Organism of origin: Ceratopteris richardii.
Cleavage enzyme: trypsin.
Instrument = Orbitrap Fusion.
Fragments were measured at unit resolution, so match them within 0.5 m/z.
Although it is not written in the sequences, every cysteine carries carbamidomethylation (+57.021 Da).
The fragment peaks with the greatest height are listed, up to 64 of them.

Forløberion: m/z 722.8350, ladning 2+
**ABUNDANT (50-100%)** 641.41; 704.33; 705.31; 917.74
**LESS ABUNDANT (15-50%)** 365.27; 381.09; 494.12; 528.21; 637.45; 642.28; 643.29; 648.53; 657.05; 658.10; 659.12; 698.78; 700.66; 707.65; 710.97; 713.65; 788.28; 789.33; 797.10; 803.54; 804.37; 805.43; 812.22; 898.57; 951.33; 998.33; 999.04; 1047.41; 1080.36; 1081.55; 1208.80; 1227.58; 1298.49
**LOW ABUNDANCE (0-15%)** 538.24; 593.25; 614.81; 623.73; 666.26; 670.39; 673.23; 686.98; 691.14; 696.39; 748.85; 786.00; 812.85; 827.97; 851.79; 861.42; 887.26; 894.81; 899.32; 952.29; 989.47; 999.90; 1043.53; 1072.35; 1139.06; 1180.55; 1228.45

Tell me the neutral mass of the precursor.
1443.655 Da, i.e. (m/z − 1.00728) × 2.

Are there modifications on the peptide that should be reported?
Yes. Mods: cyclisation to pyroglutamate on the N-terminus.

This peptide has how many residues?
A total of 12 residues.

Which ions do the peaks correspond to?
365.27: y3 +FAK
494.12: y4 +E
641.41: y5 +F
788.28: y6 +F
623.73: y10++
528.21: b5
657.05: b6 +E
951.33: b8 +FF
1080.36: b9 +E
1227.58: b10 +F
1298.49: b11 +A
381.09: b4-H2O
713.65: p-H2O++
642.28: y5 isotope
789.33: y6 isotope
952.29: b8 isotope
1081.55: b9 isotope
1228.45: b10 isotope

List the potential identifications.
1. (-17.03)-QSLSEEFFEFAK (high, 99%)